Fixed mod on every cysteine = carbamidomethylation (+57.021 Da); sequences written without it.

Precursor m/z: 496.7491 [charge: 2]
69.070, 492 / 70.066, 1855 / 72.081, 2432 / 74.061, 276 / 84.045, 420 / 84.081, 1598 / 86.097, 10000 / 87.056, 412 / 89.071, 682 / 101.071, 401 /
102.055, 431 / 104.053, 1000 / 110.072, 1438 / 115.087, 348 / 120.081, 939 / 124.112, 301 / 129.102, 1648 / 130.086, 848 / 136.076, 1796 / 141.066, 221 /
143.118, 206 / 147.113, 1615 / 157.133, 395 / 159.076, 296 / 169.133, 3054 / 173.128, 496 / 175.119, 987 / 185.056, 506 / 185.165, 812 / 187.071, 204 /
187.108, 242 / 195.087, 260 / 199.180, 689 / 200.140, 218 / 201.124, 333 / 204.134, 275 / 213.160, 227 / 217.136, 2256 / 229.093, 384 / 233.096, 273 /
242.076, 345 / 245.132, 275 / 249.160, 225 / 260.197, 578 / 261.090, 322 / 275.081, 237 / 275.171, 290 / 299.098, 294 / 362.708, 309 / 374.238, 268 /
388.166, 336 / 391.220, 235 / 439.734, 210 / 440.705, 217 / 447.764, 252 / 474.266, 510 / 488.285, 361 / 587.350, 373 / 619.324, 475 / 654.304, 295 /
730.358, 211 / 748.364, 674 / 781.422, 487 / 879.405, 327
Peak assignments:
147.113	y1 +K
260.197	y2 +L
374.238	y3 +N
488.285	y4 +N
619.324	y5 +M
748.364	y6 +E
879.405	y7 +M
245.132	b2 +IM
129.102	y1-H2O
130.086	y1-NH3
730.358	y6-H2O
217.136	a2
84.045	imm(E-H2O)
84.081	imm(K-NH3)
86.097	imm(L/I)
87.056	imm(N)
102.055	imm(E)
104.053	imm(M)
Top candidate: IMEMNNLK (prob. 99%)
Modified residues: none
Molecular formula: C41H73N11O13S2
Calculated monoisotopic mass: 991.4831 Da
Intensity explained: 47%
Backbone bonds with an ion: 7 of 7
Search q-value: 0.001
Measured neutral mass: 991.484 Da
Order not fixed by the main ion series: none

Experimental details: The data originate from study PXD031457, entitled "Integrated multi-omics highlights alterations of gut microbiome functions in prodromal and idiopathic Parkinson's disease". Multi-omics study (metagenomics, metatranscriptomics, metabolomics and metaproteomics) of fecal microbiomes from people with Parkinson's disease, people with idiopathic REM sleep behaviour disorder (a prodrome of Parkinson's disease) and healthy controls. These runs are label-free metaproteomics of stool samples, aimed at functional differences of the gut microbiome between the groups. enzyme=trypsin. Tandem mass spectra were obtained on Q Exactive HF.